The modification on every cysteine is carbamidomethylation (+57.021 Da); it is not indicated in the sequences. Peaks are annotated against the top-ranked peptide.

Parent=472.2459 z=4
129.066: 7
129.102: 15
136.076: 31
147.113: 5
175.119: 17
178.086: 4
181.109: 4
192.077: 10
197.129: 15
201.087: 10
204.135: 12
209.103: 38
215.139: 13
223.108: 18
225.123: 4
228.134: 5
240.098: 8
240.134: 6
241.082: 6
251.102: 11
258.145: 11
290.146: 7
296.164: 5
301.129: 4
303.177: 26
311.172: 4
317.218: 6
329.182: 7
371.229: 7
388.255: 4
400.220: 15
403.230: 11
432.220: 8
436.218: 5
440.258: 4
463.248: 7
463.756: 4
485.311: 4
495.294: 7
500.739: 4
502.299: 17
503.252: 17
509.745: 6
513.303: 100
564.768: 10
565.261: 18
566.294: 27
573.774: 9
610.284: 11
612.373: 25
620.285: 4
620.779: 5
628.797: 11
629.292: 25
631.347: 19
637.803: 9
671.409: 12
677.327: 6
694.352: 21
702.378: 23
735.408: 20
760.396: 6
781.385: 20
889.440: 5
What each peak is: 175.119 y(1) +R | 303.177 y(2) +Q | 432.220 y(3) +E | 631.347 y(5) +KA | 760.396 y(6) +E | 889.440 y(7) +E | 509.745 y(8)²⁺ +E | 573.774 y(9)²⁺ +Q | 637.803 y(10)²⁺ +Q | 258.145 b(2) +KE | 329.182 b(3) +A | 400.220 b(4) +A | 513.303 b(5) +L | 612.373 b(6) +V | 436.218 y(7)-H2O²⁺ | 500.739 y(8)-H2O²⁺ | 564.768 y(9)-H2O²⁺ | 565.261 y(9)-NH3²⁺ | 628.797 y(10)-H2O²⁺ | 629.292 y(10)-NH3²⁺ | 240.134 b(2)-H2O | 311.172 b(3)-H2O | 495.294 b(5)-H2O | 485.311 a(5) | 201.087 internal-EA | 228.134 internal-VQ
Match: KEAALVQQEEEKAEQR, probability 0.99
PTMs: none | Formula: C78H132N24O30 | Calculated mass: 1884.9541 Da | Mass error: +0.2 ppm | Intensity explained: 46% | Taxon: Homo sapiens | Neutral mass: 1884.954 Da

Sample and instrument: This one is from Homo sapiens. The method of fragmentation was HCD.